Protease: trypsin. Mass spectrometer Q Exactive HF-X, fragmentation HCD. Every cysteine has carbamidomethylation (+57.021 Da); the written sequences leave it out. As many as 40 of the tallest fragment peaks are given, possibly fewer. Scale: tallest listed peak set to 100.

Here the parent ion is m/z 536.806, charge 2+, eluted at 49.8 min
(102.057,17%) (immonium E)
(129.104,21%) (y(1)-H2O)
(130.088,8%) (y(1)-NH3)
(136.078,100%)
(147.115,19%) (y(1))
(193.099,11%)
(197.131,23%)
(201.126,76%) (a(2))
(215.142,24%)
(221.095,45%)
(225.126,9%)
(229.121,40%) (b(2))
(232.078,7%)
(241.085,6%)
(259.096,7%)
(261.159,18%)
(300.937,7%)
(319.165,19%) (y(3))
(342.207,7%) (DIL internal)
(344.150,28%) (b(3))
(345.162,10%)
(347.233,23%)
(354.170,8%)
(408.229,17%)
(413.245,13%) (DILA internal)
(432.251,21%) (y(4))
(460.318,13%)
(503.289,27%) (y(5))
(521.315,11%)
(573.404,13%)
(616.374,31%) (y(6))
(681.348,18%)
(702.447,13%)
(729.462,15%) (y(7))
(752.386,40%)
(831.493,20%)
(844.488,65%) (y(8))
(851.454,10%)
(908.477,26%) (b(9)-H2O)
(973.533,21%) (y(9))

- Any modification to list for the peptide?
  None to report.

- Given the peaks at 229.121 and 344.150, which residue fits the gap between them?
  Gap of 115.029 observed, consistent with residue mass 115.027 for aspartate (D).

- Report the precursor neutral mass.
  In daltons, 1071.597, from (m/z − 1.00728) × 2.

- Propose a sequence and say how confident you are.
  1. VEDILALGDK - 0.99
Probable second peptide in the scan: YGVACLFNK, charge 2, m/z 536.28; its peaks: 221.095 b(2), 261.159 y(2), 408.229 y(3), 521.315 y(4), 681.348 y(5), 752.386 y(6), 851.454 y(7)